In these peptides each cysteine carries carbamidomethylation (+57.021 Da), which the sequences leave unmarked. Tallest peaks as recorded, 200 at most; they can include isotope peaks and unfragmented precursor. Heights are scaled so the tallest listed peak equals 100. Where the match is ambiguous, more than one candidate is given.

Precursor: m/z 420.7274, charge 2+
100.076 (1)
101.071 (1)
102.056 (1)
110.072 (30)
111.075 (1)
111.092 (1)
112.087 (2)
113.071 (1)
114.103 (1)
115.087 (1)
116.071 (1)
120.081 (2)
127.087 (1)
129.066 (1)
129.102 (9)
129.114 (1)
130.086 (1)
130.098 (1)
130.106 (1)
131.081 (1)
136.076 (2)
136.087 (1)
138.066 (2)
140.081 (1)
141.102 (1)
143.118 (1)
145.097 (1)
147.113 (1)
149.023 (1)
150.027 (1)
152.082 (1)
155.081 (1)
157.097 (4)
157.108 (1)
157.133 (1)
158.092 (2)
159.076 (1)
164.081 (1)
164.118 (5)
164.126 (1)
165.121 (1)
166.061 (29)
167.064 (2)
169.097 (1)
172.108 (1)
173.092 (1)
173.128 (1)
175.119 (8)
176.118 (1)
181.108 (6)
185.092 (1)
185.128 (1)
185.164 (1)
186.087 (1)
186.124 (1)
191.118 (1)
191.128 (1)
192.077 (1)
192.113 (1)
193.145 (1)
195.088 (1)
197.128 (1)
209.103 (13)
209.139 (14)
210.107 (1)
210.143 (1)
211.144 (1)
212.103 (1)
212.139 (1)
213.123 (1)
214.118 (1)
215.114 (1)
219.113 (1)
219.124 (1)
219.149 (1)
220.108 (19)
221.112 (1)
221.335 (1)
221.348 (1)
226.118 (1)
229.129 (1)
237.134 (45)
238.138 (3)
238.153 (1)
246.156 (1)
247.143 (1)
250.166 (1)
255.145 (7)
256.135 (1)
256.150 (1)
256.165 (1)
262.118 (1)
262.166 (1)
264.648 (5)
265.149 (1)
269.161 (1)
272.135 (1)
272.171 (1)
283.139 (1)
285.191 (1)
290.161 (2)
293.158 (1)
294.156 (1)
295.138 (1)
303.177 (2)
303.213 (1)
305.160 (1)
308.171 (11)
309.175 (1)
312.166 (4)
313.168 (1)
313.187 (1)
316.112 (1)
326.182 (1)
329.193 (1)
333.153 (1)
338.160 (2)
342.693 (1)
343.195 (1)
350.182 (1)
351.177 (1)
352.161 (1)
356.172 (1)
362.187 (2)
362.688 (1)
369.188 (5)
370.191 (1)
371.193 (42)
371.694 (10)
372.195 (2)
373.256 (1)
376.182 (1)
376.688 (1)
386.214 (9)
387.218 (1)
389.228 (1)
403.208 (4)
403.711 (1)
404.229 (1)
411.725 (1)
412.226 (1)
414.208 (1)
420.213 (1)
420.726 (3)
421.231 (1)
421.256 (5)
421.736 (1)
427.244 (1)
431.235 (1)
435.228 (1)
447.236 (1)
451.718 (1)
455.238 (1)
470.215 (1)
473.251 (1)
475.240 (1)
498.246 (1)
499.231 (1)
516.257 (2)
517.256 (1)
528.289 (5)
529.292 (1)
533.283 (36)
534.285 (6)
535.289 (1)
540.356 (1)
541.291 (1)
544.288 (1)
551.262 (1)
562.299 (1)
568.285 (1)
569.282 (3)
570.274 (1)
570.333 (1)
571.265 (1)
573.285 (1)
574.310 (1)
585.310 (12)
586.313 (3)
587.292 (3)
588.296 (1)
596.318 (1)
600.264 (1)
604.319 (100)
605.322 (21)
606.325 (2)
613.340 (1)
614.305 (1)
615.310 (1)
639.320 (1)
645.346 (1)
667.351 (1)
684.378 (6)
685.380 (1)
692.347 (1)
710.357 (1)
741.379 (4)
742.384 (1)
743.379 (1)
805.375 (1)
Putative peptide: VHAFGGPR, probability 0.99
Intensity explained: 71%
Neutral mass: 839.440 Da
Order not fixed by the main ion series: none
Annotation:
H immonium	110.072
H immonium iso1	111.075
R-NH3 immonium	112.087
F immonium	120.081
int. GP-CO	127.087
R immonium	129.114
int. GP	155.081
y1-H2O	157.108
y1-NH3	158.092
y1	175.119
int. HA-CO	181.108
int. AF-CO	191.118
int. HA	209.103
a2	209.139
int. HA iso1	210.107
a2 iso1	210.143
int. GGP	212.103
int. AF	219.113
b2-H2O	219.124
b2	237.134
b2 iso1	238.138
y2-NH3	255.145
y2-NH3 iso1	256.150
int. FGG	262.118
y2	272.171
b3-H2O	290.161
b3	308.171
b3 iso1	309.175
y3-NH3	312.166
y3-NH3 iso1	313.168
y3	329.193
int. AFGG	333.153
int. HAF	356.172
y4-NH3	369.188
y4-NH3 iso1	370.191
y7^2	371.193
y7^2 iso1	371.694
y7^2 iso2	372.195
y4	386.214
y4 iso1	387.218
precursor-H2O^2	411.725
precursor-H2O^2 iso1	412.226
precursor^2	420.726
precursor^2 iso1	421.231
precursor^2 iso2	421.736
a4	427.244
b4	455.238
y5-NH3	516.257
y5-NH3 iso1	517.256
y5	533.283
y5 iso1	534.285
y5 iso2	535.289
a6	541.291
b6	569.282
y6-NH3	587.292
y6-NH3 iso1	588.296
y6	604.319
y6 iso1	605.322
y6 iso2	606.325
y7	741.379
y7 iso1	742.384

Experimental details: Conditions of this sample: organism: Homo sapiens; material: ancient dental calculus; protein fraction: insoluble (GuHCl). Enzyme used for proteolysis: trypsin.